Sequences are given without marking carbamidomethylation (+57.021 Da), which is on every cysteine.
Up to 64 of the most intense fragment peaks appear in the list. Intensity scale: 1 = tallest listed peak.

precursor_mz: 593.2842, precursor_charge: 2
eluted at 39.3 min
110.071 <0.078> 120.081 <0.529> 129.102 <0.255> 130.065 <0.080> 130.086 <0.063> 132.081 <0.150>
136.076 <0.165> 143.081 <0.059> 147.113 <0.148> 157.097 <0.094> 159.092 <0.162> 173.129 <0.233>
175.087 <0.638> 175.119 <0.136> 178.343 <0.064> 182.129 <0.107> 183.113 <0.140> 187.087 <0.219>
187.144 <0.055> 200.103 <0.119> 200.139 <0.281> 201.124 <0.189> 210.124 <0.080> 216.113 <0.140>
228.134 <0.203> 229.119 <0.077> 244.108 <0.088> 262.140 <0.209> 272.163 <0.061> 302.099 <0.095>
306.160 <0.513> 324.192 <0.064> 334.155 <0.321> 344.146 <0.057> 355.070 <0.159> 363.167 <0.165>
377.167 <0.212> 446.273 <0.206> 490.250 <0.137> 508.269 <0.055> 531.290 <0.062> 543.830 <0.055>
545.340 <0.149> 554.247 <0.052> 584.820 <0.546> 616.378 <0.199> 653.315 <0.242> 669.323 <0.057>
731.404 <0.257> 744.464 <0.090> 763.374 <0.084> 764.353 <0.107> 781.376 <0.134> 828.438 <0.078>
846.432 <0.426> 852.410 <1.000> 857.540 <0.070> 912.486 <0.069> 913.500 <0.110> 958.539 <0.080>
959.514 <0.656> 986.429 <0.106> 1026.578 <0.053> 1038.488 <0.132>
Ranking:
- FWAQYIDDK	0.99
Mods: none | Monoisotopic mass: 1184.5502 Da | Share of listed intensity explained: 39% | Bonds covered: 8 of 8 | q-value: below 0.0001 | Order taken from the database: none
Explained peaks:
852.41 → y7
120.08 → imm(F)
306.16 → a2
334.16 → b2
129.10 → y1-H2O
653.32 → y5
377.17 → y3
262.14 → y2
136.08 → imm(Y)
363.17 → internal AQY
159.09 → imm(W)
147.11 → y1
490.25 → y4
781.38 → y6
1038.49 → y8
764.35 → y6-NH3
130.09 → y1-NH3
344.15 → internal IDD
Probable second peptide in the scan: QVLDDAVSALR, charge 2, m/z 593.83; its peaks: y1 175.12, b2 228.13, y4 446.27, y5 545.34, y6 616.38, y7 731.40, y8 846.43, y9 959.51

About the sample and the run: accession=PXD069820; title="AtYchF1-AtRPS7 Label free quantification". Sample: Arabidopsis thaliana. Sample details: material: whole seedlings; time: 11 days old. Protease: trypsin. Note that the data were acquired on Orbitrap Fusion Lumos with HCD fragmentation.